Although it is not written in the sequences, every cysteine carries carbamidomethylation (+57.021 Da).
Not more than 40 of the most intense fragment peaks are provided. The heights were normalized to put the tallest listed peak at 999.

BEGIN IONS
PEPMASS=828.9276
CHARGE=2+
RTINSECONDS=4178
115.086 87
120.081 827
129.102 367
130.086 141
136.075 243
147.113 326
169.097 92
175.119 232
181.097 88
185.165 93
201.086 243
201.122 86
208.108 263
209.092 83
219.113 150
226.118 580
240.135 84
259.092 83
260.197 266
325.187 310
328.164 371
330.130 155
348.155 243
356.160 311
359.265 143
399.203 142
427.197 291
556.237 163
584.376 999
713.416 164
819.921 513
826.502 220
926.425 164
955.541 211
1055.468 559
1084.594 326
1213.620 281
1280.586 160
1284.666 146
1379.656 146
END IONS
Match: QPFAEEELEPQVLK [very strong]
Mods: none; Molecular formula: C75H117N17O25; Error: -0.0 ppm; Cleavages seen: 11 of 13; From protein: Protein kinase domain-containing protein (PANT1444_LOCUS2288, A0A7S0E308); Taxon: Phaeocystis antarctica; Precursor neutral mass: 1655.841 Da
Annotated peaks: 584.376: y5, 120.081: imm. F, 226.118: b2, 1055.468: b9-H2O, 819.921: p-H2O^2+, 129.102: y1-H2O, 1084.594: y9, 147.113: y1, 356.160: b3-NH3, 325.187: int(PQV), 427.197: b4-NH3, 1213.620: y10, 260.197: y2, 208.108: b2-H2O, 201.086: int(AE), 348.155: int(FAE), 826.502: y7, 955.541: y8, 926.425: b8-H2O, 713.416: y6, 556.237: b5-NH3, 1280.586: b11-H2O, 330.130: int(AEE), 219.113: int(FA), 1284.666: y11, 1379.656: b12-H2O, 359.265: y3, 130.086: y1-NH3, 259.092: int(EE), 209.092: b2-NH3

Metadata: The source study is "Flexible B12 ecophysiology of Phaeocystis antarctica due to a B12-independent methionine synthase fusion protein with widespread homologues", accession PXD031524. Sample species: Phaeocystis antarctica. Tryptic digests of culture proteins; trap and C18 reverse-phase nano-LC (140 min gradient) on a Q Exactive Orbitrap, data-dependent top-10 MS2, label-free. The peptides come from proteins digested with trypsin. MS instrument: Q Exactive.